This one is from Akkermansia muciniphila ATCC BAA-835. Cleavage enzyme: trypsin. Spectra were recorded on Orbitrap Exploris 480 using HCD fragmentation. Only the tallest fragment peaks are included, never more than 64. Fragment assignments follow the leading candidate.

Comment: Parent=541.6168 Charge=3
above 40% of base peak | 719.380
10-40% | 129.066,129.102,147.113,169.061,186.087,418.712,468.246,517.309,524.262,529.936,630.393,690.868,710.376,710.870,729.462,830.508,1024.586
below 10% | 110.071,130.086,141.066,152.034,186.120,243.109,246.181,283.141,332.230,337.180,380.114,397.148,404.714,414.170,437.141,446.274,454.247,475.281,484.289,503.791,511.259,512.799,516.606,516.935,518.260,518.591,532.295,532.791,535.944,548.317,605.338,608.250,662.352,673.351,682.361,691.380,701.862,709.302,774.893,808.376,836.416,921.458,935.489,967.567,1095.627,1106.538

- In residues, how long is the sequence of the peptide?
  Residue count: 17.

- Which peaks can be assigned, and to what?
  imm. H (110.071) | int(AG) (129.066) | y1-H2O (129.102) | y1-NH3 (130.086) | y1 (147.113) | b2-NH3 (169.061) | b2 (186.087) | b3 (243.109) | y3 (332.230) | b5-NH3 (397.148) | b5 (414.170) | y4 (446.274) | y9-H2O²⁺ (475.281) | y9²⁺ (484.289) | y10-H2O²⁺ (503.791) | y10²⁺ (512.799) | y5 (517.309) | prec-NH3³⁺ (535.944) | y11²⁺ (548.317) | y12²⁺ (605.338) | y6 (630.393) | y14-NH3²⁺ (682.361) | y14²⁺ (690.868) | y15-H2O²⁺ (710.376) | y15-NH3²⁺ (710.870) | y15²⁺ (719.380) | y7 (729.462) | y16-NH3²⁺ (774.893) | y8 (830.508) | y9 (967.567) | y10 (1024.586) | y11 (1095.627) | b12 (1106.538)

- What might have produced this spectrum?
  GQGGNNAGHTVIANGKK, almost certain, 99%

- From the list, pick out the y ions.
  y1, y3, y4, y5, y6, y7, y8, y9, y10, y11, y12, y14 and y15.